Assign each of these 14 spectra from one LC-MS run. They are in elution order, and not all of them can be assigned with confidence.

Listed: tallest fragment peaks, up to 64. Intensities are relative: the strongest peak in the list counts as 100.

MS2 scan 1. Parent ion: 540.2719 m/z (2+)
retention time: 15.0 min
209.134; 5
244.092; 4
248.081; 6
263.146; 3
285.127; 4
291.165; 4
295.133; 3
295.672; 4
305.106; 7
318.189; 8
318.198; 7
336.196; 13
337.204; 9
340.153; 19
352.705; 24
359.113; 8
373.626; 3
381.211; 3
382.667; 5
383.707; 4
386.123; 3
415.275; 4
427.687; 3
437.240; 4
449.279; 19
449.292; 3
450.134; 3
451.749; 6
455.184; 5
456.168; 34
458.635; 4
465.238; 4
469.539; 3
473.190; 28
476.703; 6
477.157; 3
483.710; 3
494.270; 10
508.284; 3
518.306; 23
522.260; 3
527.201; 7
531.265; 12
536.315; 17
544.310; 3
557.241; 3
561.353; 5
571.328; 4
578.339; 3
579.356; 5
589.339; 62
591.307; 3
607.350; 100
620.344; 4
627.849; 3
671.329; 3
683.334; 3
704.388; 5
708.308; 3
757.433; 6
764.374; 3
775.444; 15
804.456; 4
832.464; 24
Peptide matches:
* HVVISAPAGND (almost certain)
Theoretical neutral mass: 1078.5407 Da
Annotation: 607.350 -> b6+; 589.339 -> b6-H2O+; 456.168 -> y5-NH3+; 473.190 -> y5+; 832.464 -> b9+; 352.705 -> b7++; 518.306 -> b5-H2O+; 536.315 -> b5+; 775.444 -> b8+; 336.196 -> b3+; 531.265 -> precursor-H2O++; 359.113 -> y4-NH3+; 318.189 -> b3-H2O+; 305.106 -> y3+; 527.201 -> y6-NH3+; 248.081 -> y2+; 757.433 -> b8-H2O+; 579.356 -> a6+; 455.184 -> y5-H2O+; 209.134 -> a2+; 465.238 -> b10-NH3++; 449.292 -> b4+

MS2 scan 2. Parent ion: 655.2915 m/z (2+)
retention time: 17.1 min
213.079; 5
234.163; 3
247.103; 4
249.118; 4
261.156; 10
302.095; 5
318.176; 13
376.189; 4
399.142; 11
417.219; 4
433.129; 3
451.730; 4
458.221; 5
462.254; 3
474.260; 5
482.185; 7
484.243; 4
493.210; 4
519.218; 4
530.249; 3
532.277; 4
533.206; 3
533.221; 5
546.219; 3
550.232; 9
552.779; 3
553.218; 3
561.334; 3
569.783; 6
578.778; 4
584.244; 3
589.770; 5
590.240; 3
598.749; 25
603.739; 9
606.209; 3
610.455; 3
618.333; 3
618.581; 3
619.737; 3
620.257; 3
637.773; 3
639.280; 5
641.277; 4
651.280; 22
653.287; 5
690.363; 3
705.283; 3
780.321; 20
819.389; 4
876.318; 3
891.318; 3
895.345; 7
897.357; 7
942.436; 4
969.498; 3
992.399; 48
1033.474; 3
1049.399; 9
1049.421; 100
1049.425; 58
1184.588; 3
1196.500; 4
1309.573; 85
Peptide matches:
* IFGPDESM[Carbamidomethyl]SNR (more likely than not)
Annotation: 1309.573 -> precursor+; 1049.425 -> y9+; 992.399 -> y8+; 598.749 -> y10++; 651.280 -> y5+; 780.321 -> y6+; 318.176 -> b3+; 261.156 -> b2+; 895.345 -> y7+; 376.189 -> y3+; 530.249 -> b5+

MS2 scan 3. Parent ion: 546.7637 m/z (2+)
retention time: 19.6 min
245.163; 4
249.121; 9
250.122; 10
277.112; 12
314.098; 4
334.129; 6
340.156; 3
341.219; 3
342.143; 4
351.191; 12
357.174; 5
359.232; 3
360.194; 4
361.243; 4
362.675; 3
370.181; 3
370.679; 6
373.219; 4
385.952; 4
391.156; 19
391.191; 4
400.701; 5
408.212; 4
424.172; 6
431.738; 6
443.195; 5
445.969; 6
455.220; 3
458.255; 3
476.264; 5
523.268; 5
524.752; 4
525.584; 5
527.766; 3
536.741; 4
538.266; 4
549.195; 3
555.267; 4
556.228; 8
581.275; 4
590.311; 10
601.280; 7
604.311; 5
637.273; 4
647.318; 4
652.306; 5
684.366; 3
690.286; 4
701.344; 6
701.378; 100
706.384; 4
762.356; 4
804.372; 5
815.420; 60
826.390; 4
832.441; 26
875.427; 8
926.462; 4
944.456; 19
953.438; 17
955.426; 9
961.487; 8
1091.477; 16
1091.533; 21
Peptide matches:
* FENPQDTLK as its M+1 isotope (highly likely)
Theoretical neutral mass: 1090.5295 Da
Annotation: 701.378 -> y6+; 815.420 -> y7+; 944.456 -> y8+; 391.156 -> b3+; 277.112 -> b2+; 351.191 -> y6++; 249.121 -> a2+; 476.264 -> y4+; 604.311 -> y5+; 926.462 -> y8-H2O+; 361.243 -> y3+; 555.267 -> internal PQDTL; 408.212 -> y7++; 458.255 -> y4-H2O+; 340.156 -> internal NPQ

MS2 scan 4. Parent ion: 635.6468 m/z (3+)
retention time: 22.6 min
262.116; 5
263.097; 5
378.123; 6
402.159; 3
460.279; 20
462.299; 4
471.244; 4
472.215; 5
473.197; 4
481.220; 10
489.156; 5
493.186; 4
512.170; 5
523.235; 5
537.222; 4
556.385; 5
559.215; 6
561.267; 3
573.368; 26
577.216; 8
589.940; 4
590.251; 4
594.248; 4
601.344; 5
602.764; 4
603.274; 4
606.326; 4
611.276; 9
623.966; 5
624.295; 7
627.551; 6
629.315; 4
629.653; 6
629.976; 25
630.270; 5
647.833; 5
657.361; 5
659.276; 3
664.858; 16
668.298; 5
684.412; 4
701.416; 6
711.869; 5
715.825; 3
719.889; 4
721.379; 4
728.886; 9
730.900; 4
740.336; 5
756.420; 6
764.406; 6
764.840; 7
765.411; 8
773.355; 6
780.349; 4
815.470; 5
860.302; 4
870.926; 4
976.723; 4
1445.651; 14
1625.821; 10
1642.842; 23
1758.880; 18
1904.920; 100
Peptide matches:
* FDDAQQKQENQLTAIR (almost certain)
Theoretical neutral mass: 1903.9388 Da
Annotation: 1904.920 -> precursor+; 573.368 -> y5+; 629.976 -> precursor-NH3+++; 1642.842 -> y14+; 460.279 -> y4+; 664.858 -> y11++; 1445.651 -> b12+; 1625.821 -> y14-NH3+; 481.220 -> b8++; 728.886 -> y12++; 577.216 -> b5+; 764.840 -> b13-H2O++; 559.215 -> b5-H2O+; 378.123 -> b3+; 764.406 -> y13++; 629.653 -> precursor-H2O+++; 701.416 -> y6+; 815.470 -> y7+; 472.215 -> b8-H2O++; 263.097 -> b2+; 594.248 -> b10-NH3++; 684.412 -> y6-NH3+; 870.926 -> y15-NH3++; 602.764 -> b10++; 719.889 -> y12-H2O++; 537.222 -> b9-NH3++

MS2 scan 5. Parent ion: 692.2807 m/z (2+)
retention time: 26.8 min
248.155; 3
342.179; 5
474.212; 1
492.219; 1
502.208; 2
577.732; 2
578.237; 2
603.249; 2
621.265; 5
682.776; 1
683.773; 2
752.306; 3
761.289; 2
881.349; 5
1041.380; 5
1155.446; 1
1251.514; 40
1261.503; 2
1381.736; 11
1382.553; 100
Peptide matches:
* MPLC[Carbamidomethyl]EMEEDTK as its M+1 isotope (almost certain)
Theoretical neutral mass: 1381.5564 Da
Annotation: 1382.553 -> precursor+; 1251.514 -> y10+; 881.349 -> y7+; 1041.380 -> y8+; 621.265 -> y5+; 342.179 -> b3+; 248.155 -> y2+; 752.306 -> y6+; 578.237 -> y9++ 13C; 502.208 -> b4+; 577.732 -> y9++; 603.249 -> y5-H2O+; 474.212 -> y4-H2O+; 682.776 -> precursor-H2O++; 492.219 -> y4+

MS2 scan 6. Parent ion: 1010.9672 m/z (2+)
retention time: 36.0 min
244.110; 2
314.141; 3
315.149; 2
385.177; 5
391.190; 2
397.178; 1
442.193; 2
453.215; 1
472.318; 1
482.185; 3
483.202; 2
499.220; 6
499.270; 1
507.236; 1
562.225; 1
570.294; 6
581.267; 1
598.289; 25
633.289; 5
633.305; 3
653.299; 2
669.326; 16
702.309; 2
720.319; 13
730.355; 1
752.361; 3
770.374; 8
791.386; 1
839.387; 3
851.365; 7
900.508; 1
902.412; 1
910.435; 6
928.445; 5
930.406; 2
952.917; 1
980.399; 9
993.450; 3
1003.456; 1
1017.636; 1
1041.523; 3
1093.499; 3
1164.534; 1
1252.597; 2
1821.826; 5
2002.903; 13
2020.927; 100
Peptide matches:
* [Carbamidomethyl]-AANAGGVATSALEMSQNSER (more likely than not)
Annotation: 2020.927 -> precursor+; 598.289 -> b7+; 669.326 -> b8+; 720.319 -> y6+; 980.399 -> y8+; 770.374 -> b9+; 851.365 -> y7+; 570.294 -> a7+; 910.435 -> b11-H2O+; 499.220 -> b6+; 1821.826 -> y18+; 633.289 -> y5+; 385.177 -> b4+; 928.445 -> b11+; 1041.523 -> b12+; 314.141 -> b3+; 839.387 -> b10-H2O+; 752.361 -> b9-H2O+; 1093.499 -> y9+; 442.193 -> b5+; 702.309 -> y6-H2O+; 391.190 -> y3+; 1164.534 -> y10+; 581.267 -> b7-NH3+; 902.412 -> y18-H2O++

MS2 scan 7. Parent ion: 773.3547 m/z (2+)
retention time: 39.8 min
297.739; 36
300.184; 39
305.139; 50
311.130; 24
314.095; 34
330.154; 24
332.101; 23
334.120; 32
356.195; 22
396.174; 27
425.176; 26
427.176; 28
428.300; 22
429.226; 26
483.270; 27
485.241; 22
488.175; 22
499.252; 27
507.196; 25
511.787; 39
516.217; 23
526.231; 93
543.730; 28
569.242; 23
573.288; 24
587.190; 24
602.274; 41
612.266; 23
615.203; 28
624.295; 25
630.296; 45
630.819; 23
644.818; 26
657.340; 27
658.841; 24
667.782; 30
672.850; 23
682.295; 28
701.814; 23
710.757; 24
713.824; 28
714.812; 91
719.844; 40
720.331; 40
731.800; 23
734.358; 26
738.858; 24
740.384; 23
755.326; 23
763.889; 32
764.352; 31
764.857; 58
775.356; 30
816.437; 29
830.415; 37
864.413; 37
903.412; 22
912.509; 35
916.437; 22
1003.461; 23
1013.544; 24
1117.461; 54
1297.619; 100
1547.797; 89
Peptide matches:
* VLSEDGSEVHIMET (less likely)
Annotation: 1297.619 -> b12+; 714.812 -> y13-H2O++; 764.857 -> precursor-NH3++; 1117.461 -> y10+; 630.296 -> y5+; 764.352 -> precursor-H2O++; 713.824 -> b13++; 916.437 -> b9+

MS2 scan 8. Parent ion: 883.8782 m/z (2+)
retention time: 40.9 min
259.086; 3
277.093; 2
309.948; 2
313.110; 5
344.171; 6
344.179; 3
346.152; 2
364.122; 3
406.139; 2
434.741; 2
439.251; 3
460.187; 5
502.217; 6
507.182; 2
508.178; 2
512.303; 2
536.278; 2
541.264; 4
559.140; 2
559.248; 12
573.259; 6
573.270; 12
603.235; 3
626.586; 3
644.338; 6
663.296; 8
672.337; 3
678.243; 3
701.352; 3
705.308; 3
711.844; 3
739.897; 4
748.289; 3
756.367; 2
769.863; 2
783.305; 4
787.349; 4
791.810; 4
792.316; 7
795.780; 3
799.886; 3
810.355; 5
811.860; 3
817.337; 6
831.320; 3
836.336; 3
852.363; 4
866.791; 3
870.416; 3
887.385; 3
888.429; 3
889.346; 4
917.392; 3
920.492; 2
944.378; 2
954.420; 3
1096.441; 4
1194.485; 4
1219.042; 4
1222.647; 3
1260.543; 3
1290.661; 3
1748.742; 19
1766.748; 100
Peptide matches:
* IAC[Carbamidomethyl]DLVDEGMRTEEE (more likely than not)
Annotation: 1766.748 -> precursor+; 573.270 -> b5+; 663.296 -> y5+; 792.316 -> y13++ 13C; 644.338 -> a6+; 810.355 -> b14++; 460.187 -> b4+; 791.810 -> y13++; 783.305 -> y13-NH3++; 1194.485 -> y10+; 672.337 -> b6+; 406.139 -> y3+

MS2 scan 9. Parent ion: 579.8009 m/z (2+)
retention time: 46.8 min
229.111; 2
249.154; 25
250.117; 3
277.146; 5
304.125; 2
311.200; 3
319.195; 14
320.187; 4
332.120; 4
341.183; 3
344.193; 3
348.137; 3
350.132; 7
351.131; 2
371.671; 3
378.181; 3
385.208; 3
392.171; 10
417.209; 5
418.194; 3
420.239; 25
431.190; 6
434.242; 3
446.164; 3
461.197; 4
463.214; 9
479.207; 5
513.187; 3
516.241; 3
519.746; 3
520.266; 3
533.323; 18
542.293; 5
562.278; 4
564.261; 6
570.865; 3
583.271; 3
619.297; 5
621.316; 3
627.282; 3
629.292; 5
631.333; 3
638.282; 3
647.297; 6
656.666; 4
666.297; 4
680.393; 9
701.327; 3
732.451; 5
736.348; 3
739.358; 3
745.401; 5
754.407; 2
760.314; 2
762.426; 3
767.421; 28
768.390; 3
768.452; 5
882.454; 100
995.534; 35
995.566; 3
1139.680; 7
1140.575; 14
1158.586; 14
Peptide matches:
* YLDSFLTTAK (almost certain)
Theoretical neutral mass: 1157.5968 Da
Annotation: 882.454 -> y8+; 995.534 -> y9+; 767.421 -> y7+; 249.154 -> a2+; 420.239 -> y4+; 533.323 -> y5+; 1158.586 -> precursor+; 319.195 -> y3+; 392.171 -> b3+; 463.214 -> internal LDSF; 680.393 -> y6+; 350.132 -> internal DSF; 479.207 -> b4+; 461.197 -> b4-H2O+; 332.120 -> internal DSF-H2O; 739.358 -> b6+

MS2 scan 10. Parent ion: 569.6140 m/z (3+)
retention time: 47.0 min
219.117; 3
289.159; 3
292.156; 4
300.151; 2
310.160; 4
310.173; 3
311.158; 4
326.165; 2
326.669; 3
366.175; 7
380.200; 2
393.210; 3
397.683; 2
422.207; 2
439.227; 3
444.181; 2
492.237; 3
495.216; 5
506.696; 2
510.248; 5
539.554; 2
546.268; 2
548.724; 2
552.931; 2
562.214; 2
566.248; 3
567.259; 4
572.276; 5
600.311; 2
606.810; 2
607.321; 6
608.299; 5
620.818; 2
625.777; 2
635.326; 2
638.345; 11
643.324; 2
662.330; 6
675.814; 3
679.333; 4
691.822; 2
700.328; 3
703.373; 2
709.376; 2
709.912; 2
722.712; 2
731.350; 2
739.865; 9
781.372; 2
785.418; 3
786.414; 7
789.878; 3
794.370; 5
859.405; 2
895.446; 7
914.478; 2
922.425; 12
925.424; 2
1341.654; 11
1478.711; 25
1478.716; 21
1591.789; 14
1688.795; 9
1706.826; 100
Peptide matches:
* DLHELADQFKAEYK (almost certain)
Theoretical neutral mass: 1705.8312 Da
Annotation: 1706.826 -> precursor+; 1478.716 -> y12+; 1591.789 -> y13+; 922.425 -> b8+; 1341.654 -> y11+; 638.345 -> y5+; 739.865 -> y12++; 895.446 -> y7-H2O+; 366.175 -> b3+; 662.330 -> y11-H2O++; 495.216 -> b4+; 510.248 -> y4+; 794.370 -> b7+; 608.299 -> b5+; 679.333 -> b6+; 311.158 -> y5-NH3++; 785.418 -> y6+; 310.173 -> y2+; 492.237 -> y4-H2O+; 393.210 -> y6++; 397.683 -> b7++; 300.151 -> internal LAD; 606.810 -> y10++; 731.350 -> y12-NH3++

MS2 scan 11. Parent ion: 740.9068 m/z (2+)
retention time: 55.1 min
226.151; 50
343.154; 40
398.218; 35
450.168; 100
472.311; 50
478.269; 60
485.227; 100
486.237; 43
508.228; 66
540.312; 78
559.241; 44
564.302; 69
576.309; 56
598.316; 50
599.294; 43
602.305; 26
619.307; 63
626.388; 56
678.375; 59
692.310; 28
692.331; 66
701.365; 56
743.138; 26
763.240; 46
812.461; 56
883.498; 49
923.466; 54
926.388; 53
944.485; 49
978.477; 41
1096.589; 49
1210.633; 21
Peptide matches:
* AAIDNIAADPGILAR (highly likely)
Theoretical neutral mass: 1479.8045 Da
Annotation: 485.227 -> b5+; 626.388 -> y6+; 812.461 -> y8+; 598.316 -> b6+; 883.498 -> y9+; 398.218 -> y8-NH3++

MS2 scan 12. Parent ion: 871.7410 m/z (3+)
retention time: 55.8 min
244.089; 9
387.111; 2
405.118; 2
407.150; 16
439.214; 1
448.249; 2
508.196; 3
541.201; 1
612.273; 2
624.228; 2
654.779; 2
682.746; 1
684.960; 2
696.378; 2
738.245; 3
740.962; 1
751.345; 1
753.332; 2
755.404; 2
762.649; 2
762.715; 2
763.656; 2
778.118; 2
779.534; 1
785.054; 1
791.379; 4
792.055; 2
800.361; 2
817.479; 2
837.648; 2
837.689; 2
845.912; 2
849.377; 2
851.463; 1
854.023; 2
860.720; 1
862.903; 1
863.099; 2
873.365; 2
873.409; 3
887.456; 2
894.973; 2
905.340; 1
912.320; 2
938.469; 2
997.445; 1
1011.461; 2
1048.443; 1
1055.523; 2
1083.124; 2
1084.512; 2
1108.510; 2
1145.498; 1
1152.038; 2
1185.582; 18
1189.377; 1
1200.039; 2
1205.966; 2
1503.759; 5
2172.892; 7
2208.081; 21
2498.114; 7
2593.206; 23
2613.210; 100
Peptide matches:
* NEYTN[Deamidated]DSSVVLTDVVKPGDTMEAK (highly likely)
Theoretical neutral mass: 2612.2163 Da
Annotation: 2613.210 -> precursor+; 1185.582 -> y22++; 407.150 -> b3+; 244.089 -> b2+; 1503.759 -> y14+; 508.196 -> b4+; 738.245 -> b6+; 894.973 -> y17++; 912.320 -> b8+; 938.469 -> y18++; 851.463 -> y16++

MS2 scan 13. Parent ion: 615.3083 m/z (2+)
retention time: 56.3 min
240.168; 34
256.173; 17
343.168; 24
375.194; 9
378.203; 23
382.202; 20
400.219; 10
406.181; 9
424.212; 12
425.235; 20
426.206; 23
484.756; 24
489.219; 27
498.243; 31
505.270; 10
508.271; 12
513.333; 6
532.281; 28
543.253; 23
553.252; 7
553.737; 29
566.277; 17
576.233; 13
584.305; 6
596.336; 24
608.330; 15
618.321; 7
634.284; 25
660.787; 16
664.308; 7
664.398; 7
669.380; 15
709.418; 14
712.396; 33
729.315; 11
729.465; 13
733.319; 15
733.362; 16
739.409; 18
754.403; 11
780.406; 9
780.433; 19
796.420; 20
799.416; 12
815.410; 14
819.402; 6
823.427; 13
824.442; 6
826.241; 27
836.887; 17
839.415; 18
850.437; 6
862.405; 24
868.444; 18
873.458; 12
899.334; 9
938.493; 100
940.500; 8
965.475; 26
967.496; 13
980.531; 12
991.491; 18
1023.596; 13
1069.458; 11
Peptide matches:
* APVTQVLDGGLC[Carbamidomethyl] (about even)
Annotation: 938.493 -> b10+; 240.168 -> a3+; 634.284 -> y6+; 596.336 -> b6+; 733.362 -> y7+; 709.418 -> b7+; 406.181 -> y4+; 824.442 -> b8+

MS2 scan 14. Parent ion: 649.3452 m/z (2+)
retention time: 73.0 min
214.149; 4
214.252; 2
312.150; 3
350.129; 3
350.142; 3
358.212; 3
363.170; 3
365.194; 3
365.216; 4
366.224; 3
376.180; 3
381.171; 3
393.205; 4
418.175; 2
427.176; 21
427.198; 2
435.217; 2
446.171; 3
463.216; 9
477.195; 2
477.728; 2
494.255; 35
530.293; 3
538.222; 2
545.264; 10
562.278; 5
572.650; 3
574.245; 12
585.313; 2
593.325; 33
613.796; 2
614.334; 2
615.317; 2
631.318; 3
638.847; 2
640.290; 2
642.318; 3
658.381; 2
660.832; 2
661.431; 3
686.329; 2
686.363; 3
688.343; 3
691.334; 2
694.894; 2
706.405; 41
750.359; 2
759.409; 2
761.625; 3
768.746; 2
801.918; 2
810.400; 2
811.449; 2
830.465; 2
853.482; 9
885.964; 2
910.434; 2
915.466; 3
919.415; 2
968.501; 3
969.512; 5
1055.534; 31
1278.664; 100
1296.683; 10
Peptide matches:
* QISDFLVEFAK as its M+1 isotope (highly likely)
Theoretical neutral mass: 1295.6762 Da
Annotation: 706.405 -> y6+; 494.255 -> y4+; 593.325 -> y5+; 1055.534 -> y9+; 427.176 -> b4-NH3+; 574.245 -> b5-NH3+; 853.482 -> y7+; 463.216 -> internal ISDF; 969.512 -> y8+ 13C; 365.216 -> y3+; 312.150 -> b3-NH3+; 350.129 -> internal SDF; 968.501 -> y8+

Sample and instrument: The peptides come from proteins digested with trypsin.